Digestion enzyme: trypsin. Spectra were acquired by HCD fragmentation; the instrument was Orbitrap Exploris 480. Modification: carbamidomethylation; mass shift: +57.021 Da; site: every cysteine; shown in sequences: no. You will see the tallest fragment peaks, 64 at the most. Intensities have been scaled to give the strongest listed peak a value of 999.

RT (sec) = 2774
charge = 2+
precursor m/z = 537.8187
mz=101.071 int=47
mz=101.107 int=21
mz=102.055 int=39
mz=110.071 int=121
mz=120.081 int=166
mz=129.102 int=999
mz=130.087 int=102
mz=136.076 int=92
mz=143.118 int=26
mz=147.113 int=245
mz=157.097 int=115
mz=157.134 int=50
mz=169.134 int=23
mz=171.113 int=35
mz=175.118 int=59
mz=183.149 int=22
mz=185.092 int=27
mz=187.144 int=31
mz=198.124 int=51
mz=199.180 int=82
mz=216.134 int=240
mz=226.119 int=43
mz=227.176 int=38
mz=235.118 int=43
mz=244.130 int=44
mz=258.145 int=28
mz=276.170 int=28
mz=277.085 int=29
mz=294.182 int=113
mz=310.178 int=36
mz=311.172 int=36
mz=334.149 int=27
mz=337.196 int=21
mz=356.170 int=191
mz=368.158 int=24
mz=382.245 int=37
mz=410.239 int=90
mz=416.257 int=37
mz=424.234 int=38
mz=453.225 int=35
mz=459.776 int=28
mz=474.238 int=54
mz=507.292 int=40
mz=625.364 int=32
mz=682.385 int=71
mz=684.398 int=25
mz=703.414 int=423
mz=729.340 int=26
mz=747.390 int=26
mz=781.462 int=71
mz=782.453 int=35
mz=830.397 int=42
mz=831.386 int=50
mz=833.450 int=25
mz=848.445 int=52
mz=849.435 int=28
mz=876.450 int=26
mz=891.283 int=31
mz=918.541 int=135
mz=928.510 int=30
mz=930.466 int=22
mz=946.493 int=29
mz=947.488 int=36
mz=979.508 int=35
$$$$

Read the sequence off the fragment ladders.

Precursor neutral mass is 1073.623 Da (m/z 537.8187, charge state 2+).

y series read C-terminus first; origin at water plus a proton (19.018):
y1 147.113: +128.095 = K
y2 294.182: +147.069 = F
y4 507.292: +213.110 = possibly G + R, or N + V (order not shown)
y6 703.414: +196.122 = possibly P + V (order not shown)
y8 918.541: +215.127 = possibly K + S (order not shown)
Delta mass, final y ion to intact peptide (MH+): 156.09 = possibly R, or G + V (order not shown)

b-ion ladder, read starting at the N-terminus, from a single proton (1.007):
b(n) 157.097: +156.090 = possibly R, or G + V (order not shown)
b(n) 244.130: +87.033 = S
b(n) 682.385: +438.255 = a stretch that the mass alone does not identify
b(n) 781.462: +99.077 = V
Spacing between the final b ion and MH+ minus water: 275.16 = possibly F + K (order not shown)

From b 244.130, y 703.414 and the neutral mass: 128.09 = K
From b 682.385, y 507.292 and the neutral mass: 114.04 = N

Partial sequence: {156.090}SK{196.122}NVFK.

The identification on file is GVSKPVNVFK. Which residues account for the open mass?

156.090 Da is GV, whose residues add up to 156.090.
196.122 Da is PV, whose residues add up to 196.121.
Total: 1073.623 Da calculated, 1073.623 Da from the precursor.

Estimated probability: 99%
Identified fragments:
147.113 → y1
294.182 → y2
507.292 → y4
703.414 → y6
416.257 → y7++
918.541 → y8
459.776 → y8++
157.097 → b2
244.130 → b3
682.385 → b7
781.462 → b8
130.087 → y1-NH3
276.170 → y2-H2O
226.119 → b3-H2O
129.102 → a2
216.134 → a3
311.172 → internal PVN
410.239 → internal PVNV
101.107 → immonium K
120.081 → immonium F